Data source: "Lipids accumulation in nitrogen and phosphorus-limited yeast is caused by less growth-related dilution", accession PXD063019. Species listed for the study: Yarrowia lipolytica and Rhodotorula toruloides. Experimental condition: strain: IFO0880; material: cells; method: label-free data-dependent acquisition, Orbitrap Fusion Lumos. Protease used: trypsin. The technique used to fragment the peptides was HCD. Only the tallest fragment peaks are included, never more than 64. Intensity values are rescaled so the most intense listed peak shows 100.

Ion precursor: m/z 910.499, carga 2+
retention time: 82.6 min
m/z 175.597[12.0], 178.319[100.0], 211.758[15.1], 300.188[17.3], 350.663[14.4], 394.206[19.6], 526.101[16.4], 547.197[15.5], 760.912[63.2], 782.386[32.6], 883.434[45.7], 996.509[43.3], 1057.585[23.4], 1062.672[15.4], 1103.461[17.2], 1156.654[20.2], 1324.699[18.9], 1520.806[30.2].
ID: SLVPVSQILTGGTSSFAR (prob. 90%)
Modifications: none; Elemental formula: C80H134N22O26; Explained intensity: 48%; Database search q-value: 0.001; Termini: one end was not made by the enzyme; Stretches of unproven order: S1-V3, P4-V5, S6-I8, G11-R18
Annotated peaks:
b3: 300.188
y15^2: 760.912
y8: 782.386
y9: 883.434
y10: 996.509
y13: 1324.699
y15: 1520.806